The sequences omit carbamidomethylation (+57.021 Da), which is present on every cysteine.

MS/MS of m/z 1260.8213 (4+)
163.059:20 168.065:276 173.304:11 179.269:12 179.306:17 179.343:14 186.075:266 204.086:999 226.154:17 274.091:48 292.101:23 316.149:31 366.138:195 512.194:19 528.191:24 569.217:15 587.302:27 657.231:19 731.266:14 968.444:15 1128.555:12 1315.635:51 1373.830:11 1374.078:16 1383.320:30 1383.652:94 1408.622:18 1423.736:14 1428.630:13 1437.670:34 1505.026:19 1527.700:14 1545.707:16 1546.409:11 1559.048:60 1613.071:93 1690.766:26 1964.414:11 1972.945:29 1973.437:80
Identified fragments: none made
Leading candidate: unidentified
Measured neutral mass: 5039.256 Da

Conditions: For digestion, trypsin was used. How were the ions fragmented? By HCD.